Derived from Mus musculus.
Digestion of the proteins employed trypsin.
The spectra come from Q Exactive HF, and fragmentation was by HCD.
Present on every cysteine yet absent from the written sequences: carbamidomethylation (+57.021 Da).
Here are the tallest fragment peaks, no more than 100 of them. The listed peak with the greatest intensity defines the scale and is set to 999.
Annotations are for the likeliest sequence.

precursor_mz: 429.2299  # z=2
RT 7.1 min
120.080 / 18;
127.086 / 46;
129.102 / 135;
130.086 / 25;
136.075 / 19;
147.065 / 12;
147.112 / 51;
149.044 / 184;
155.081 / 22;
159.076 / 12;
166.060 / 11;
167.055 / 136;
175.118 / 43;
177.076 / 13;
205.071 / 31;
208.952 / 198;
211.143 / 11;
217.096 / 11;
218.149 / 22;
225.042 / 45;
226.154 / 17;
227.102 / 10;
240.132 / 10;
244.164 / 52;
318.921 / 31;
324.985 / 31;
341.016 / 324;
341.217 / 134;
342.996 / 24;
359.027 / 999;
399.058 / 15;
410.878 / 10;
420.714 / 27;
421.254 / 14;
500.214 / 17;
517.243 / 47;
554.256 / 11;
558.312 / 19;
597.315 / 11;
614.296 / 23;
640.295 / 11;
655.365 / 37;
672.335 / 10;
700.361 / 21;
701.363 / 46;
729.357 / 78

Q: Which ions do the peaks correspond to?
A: 129.10: y1-H2O; 130.09: y1-NH3; 147.11: y1; 226.15: y2-H2O; 240.13: b3-NH3; 244.16: y2; 341.22: y3; 420.71: parent-NH3++; 500.21: b5-NH3; 517.24: b5; 614.30: b6; 672.34: y6; 729.36: y7

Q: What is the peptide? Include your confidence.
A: KGAMEPPK (very high, 99%)

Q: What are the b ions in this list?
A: b5 and b6.

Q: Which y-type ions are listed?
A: y1, y2, y3, y6 and y7.